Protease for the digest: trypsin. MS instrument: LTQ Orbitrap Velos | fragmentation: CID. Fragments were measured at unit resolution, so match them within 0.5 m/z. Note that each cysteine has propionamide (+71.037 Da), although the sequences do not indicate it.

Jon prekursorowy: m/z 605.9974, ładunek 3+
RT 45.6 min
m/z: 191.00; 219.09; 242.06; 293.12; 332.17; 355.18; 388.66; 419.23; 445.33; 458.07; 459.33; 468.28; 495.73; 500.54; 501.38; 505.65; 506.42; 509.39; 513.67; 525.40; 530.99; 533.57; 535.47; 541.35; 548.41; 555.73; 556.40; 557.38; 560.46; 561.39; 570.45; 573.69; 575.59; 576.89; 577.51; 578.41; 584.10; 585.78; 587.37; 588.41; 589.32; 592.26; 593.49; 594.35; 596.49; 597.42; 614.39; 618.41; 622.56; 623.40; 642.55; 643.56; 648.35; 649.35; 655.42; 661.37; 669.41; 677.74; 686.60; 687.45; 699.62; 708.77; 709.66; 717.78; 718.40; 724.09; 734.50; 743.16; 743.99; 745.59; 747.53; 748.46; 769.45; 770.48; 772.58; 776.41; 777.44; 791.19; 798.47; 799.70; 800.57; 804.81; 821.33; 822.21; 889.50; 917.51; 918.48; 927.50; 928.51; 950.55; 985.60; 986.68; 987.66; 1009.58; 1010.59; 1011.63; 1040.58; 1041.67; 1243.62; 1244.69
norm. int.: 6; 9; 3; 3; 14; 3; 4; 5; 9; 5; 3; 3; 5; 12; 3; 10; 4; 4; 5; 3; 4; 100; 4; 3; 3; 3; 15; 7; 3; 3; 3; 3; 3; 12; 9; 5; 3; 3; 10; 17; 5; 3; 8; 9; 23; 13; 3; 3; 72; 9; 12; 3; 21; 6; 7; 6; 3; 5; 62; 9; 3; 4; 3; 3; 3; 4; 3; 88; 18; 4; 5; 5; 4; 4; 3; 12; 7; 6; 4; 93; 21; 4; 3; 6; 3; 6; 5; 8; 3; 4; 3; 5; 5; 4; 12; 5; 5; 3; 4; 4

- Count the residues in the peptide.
  The peptide is 15 residues long.

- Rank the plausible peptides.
  SMILKPEQIKDNPFR [99%]

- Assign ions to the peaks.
  219.09: b2, 332.17: b3, 419.23: y3, 445.33: b4 or y7++, 500.54: y8-H2O++, 509.39: y8++, 533.57: y13+++, 556.40: b5-NH3, 557.38: b5-NH3 M+1, 622.56: y10++, 642.55: b11++, 648.35: y5, 649.35: y5 M+1, 686.60: y11++, 743.16: y12++, 776.41: y6, 777.44: y6 M+1, 799.70: y13++, 889.50: y7, 927.50: b8, 928.51: b8 M+1, 1040.58: b9, 1041.67: b9 M+1, 1243.62: y10